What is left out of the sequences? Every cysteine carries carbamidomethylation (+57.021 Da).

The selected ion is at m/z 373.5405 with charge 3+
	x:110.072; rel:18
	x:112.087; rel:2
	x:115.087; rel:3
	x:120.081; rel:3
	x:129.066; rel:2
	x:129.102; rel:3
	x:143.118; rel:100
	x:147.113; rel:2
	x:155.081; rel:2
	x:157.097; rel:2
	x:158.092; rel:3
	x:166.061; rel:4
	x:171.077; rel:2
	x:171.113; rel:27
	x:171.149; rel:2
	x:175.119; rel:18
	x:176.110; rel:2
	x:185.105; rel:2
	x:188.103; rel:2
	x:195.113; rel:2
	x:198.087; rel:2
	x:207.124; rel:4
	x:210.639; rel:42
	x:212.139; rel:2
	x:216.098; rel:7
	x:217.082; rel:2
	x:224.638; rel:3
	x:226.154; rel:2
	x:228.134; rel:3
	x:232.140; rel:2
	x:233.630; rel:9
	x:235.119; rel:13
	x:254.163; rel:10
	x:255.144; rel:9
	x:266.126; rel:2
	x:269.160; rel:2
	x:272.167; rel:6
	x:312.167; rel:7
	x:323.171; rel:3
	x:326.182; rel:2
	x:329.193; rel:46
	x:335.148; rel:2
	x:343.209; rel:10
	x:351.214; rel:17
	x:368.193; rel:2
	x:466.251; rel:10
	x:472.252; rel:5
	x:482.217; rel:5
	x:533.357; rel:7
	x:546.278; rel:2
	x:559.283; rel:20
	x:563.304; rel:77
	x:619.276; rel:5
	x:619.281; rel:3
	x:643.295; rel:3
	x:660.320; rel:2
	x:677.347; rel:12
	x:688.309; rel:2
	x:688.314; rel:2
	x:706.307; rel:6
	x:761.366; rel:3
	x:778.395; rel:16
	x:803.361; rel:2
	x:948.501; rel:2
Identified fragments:
H immonium: 110.07
R-NH3 immonium: 112.09
VG-CO internal: 129.10
a2: 143.12
PG internal: 155.08
VG internal: 157.10
y1-NH3: 158.09
b2: 171.11
y1: 175.12
TN-CO internal: 188.10
TN-H2O internal: 198.09
PH-CO internal: 207.12
TN internal: 216.10
b3: 228.13
y2: 232.14
y4++: 233.63
PH internal: 235.12
y3-NH3: 312.17
y3: 329.19
y4: 466.25
y5-NH3: 546.28
y5: 563.30
y6-NH3: 660.32
y6: 677.35
y7-NH3: 761.37
y7: 778.40
y9: 948.50
Interpretation: AVGLTNPHPGR (very strong)
PTMs: none; Formula: C48H79N17O14; Monoisotopic mass: 1117.5992 Da; Mass error: +0.4 ppm; Matched intensity: 67%; Precursor neutral mass: 1117.600 Da; Residues whose order the peaks leave open: A1-V2

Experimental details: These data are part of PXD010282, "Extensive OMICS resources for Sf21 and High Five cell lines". The study's record names Spodoptera frugiperda and Trichoplusia ni. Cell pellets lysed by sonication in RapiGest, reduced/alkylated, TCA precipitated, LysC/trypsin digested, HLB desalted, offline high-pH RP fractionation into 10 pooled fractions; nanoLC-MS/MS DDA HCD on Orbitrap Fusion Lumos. Conditions of this sample: strain: Sf21; material: cells; extract: tryptic peptides, high pH reversed-phase prefractionated; method: MaxQuant Andromeda peak list, HCD FTMS. The protein sample was treated with trypsin for digestion. Fragment m/z values are singly charged equivalents where a charge could be assigned, and as recorded otherwise.